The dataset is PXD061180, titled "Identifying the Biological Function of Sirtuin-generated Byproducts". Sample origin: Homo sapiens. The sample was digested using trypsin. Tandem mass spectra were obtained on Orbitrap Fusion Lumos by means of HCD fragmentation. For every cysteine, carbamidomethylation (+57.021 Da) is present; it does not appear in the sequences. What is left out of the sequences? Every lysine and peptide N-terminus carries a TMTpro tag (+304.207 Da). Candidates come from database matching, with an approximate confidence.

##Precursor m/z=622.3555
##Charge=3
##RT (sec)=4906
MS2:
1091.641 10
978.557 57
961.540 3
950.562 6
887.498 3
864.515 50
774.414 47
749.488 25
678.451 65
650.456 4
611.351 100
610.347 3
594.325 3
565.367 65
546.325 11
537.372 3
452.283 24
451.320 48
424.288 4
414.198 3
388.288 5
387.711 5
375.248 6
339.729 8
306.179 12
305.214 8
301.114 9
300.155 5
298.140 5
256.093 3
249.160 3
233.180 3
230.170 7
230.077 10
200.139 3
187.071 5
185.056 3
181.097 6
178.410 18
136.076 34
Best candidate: FLLADNLYCK
Est. probability: 0.99
Other contenders: nothing close
Modifications: only the fixed ones
Molecular formula: C74[13C]14H139N15[15N]4O22S
Share of listed intensity explained: 88%
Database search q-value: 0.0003
Neutral mass: 1864.045 Da
Order not fixed by the main ion series: none
Ion assignments:
136.076 Imm-Y
187.071 internal AD
230.077 internal DN
300.155 internal LAD
301.114 internal ADN
305.214 intact tag
306.179 y2^2
387.711 y3^2
414.198 internal LADN
424.288 a1
451.320 y1
452.283 b1
537.372 a2
565.367 b2
594.325 y2-NH3
611.351 y2
650.456 a3
678.451 b3
749.488 b4
774.414 y3
864.515 b5
887.498 y4
950.562 a6
961.540 b6-NH3
978.557 b6
1091.641 b7